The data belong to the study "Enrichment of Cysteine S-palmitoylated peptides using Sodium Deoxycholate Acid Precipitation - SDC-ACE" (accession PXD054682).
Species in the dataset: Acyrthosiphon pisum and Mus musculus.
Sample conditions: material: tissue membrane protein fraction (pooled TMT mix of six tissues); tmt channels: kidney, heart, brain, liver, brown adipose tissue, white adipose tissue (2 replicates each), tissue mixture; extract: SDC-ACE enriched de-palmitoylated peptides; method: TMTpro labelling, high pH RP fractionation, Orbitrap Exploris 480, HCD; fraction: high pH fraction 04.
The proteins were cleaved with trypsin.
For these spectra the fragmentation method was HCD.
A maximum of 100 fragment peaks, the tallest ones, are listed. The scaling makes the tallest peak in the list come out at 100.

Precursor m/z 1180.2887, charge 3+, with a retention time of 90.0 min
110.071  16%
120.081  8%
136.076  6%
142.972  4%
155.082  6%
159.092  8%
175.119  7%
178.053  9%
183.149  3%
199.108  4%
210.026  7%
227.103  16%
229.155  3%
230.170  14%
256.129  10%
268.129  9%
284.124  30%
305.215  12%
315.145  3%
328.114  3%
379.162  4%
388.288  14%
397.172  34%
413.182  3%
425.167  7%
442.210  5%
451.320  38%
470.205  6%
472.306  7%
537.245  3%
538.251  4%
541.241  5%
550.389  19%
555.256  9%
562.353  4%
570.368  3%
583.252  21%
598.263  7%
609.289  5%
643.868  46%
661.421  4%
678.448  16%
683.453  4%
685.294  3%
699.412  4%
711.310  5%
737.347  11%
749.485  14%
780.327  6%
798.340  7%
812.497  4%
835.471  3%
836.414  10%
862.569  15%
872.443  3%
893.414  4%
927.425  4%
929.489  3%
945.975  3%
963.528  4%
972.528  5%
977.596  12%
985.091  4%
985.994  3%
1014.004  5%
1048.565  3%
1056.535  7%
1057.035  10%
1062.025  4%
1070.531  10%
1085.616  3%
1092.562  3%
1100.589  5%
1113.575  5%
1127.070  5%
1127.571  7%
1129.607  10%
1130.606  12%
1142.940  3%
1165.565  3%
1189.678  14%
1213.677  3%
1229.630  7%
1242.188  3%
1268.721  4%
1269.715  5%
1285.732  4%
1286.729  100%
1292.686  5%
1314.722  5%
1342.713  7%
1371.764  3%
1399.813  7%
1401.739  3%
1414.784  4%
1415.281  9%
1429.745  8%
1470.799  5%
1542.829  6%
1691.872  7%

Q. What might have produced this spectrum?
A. [Acetyl]-AGPEWQSLEQC[Carbamidomethyl]LEK[TMTpro]HLPPDDLAQVK[TMTpro] (0.99)

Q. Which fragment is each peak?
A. y9 (1286.73); y9^2+ (643.87); y1 (451.32); b4 (397.17); int GPE (284.12); b5 (583.25); y2 (550.39); int PE (227.10); imm. H (110.07); y3 (678.45); y5 (862.57); y4 (749.49); y8 (1189.68); y6 (977.60); intact tag (305.22); b15^2+ (1070.53); a5 (555.26); b3 (268.13); y19^2+ 13C (1415.28); imm. W (159.09); y10 (1399.81); int PPDD (425.17); b16^2+ 13C (1127.57); b7 (798.34); int GP (155.08); int GPEW (470.21); b7-H2O (780.33); y17^2+ (1314.72); b16^2+ (1127.07); int PPDDLA (609.29); b6 (711.31); int PEWQ (541.24); y9-H2O 13C (1269.72); int PPDDL (538.25); int LEK[TMTpro]H (812.50); y19^2+ (1414.78); y12^2+ (985.09); int K[TMTpro]HL (683.45); y3-NH3 (661.42); b4-H2O (379.16); y9-H2O (1268.72); b8-H2O (893.41); int PE-CO (199.11); int EK[TMTpro] (562.35); int EK[TMTpro]H (699.41); int WQ (315.15); int PDD (328.11); int K[TMTpro]H (570.37); int PEW (413.18); int C[Carbamidomethyl]LEK[TMTpro] (835.47)

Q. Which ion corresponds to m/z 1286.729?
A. The signal at m/z 1286.729 is annotated y9: the last 9 residues (PPDDLAQVK), charge 1+.

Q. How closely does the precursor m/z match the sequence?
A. Calculated m/z: 1180.2880; error: +0.6 ppm.